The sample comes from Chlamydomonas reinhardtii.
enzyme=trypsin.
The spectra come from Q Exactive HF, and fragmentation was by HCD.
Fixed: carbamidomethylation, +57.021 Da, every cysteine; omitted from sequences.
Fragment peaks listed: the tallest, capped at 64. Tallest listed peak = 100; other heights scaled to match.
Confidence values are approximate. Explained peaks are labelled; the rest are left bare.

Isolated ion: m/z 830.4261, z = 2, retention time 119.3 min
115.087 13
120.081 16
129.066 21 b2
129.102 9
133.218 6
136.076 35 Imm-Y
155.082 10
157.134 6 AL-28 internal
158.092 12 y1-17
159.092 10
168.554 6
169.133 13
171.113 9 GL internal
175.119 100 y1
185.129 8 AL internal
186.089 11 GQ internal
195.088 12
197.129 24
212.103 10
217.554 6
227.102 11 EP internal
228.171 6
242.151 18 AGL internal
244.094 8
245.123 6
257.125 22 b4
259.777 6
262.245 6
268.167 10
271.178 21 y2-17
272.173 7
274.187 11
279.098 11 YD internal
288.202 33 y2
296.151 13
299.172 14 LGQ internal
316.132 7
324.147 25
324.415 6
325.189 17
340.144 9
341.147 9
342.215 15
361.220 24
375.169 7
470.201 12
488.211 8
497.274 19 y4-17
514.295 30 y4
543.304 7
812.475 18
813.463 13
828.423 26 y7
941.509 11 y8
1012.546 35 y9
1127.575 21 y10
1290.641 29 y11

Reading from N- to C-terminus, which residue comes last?
Arginine (R).

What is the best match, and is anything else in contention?
AGAGLYDALGQEPELR (99%)